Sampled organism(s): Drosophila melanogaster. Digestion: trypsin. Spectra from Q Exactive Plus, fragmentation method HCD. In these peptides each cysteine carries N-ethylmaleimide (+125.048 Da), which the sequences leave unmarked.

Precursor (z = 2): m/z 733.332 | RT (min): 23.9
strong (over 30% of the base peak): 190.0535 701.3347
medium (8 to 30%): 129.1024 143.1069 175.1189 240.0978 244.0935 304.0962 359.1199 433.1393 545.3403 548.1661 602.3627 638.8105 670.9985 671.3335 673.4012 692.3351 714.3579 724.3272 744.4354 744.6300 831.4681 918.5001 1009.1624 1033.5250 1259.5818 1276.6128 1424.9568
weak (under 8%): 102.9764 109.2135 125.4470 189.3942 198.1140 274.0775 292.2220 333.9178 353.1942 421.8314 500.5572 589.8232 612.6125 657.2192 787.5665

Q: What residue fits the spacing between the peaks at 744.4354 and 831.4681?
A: The gap equals 87.0327 and corresponds to serine (S), which has a residue mass of 87.0320.

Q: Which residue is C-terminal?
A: Lysine (K)

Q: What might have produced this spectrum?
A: [Acetyl]-M[Oxidation]NEDSSAAGGGGVKK [very high]

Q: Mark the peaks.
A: 701.33 parent-CH4SO++, 190.05 b1, 918.50 y11, 1033.53 y12, 724.33 parent-H2O++, 638.81 y14++, 673.40 y8, 602.36 y7, 831.47 y10, 244.09 internal-NE, 359.12 internal-NED, 744.44 y9, 129.10 y1-H2O, 548.17 b4, 304.10 b2, 1276.61 y14, 433.14 b3, 1259.58 y14-NH3, 545.34 y6, 240.10 b2-CH4SO

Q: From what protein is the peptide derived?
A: Uncharacterized protein, isoform C (Rer1, A0A140SRF8), residues 2 to 16.

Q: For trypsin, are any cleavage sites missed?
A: The missed-cleavage count is 1, with no cut after K14.